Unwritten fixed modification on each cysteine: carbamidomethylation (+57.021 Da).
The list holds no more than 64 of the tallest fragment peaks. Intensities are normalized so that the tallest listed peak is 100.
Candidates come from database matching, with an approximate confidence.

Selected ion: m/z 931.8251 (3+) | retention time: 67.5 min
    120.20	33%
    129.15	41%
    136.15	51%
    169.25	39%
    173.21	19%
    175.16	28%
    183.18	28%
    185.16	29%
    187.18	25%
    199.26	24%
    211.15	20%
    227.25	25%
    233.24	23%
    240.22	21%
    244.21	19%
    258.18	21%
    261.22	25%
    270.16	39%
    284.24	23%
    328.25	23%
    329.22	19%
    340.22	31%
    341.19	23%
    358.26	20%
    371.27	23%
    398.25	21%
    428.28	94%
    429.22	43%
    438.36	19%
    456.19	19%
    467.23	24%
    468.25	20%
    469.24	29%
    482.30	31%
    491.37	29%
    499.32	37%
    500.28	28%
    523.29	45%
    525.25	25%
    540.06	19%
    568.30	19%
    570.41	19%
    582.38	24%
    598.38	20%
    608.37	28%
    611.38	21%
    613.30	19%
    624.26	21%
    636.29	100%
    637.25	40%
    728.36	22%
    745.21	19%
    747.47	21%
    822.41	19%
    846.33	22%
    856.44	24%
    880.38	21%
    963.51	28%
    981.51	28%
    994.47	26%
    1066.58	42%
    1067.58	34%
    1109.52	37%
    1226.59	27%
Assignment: AADAHGIPFTLSTVSVCPIEEVAPAIK - 0.99
PTMs: only the fixed ones; Elemental formula: C125H201N31O39S; Theoretical neutral mass: 2792.4419 Da; Species: Escherichia coli; Precursor neutral mass: 2792.453 Da; Order taken from the database: A1-D3, A4-G6, P8-F9, L11-V16, P18-I19, P24-K27
Annotation:
* 428.28 = y4
* 499.32 = y5
* 598.38 = y6
* 856.44 = y8
* 1066.58 = y10
* 1226.59 = y11
* 846.33 = y24³⁺
* 258.18 = b3
* 523.29 = b6
* 636.29 = b7
* 880.38 = b9
* 981.51 = b10
* 491.37 = b10²⁺
* 129.15 = y1-H2O
* 747.47 = y14-H2O²⁺
* 963.51 = b10-H2O
* 482.30 = y5-NH3 or b10-H2O²⁺
* 120.20 = imm. F
* 637.25 = b7 13C
* 1067.58 = y10 13C

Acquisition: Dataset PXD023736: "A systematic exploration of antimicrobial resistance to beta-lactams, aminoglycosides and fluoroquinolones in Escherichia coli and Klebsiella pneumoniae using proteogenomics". The sample under study is from Escherichia coli. enzyme=trypsin. The mass spectrometer used was Orbitrap Fusion Lumos, with HCD as the fragmentation method. MS2 resolution: low (0.5 m/z tolerance).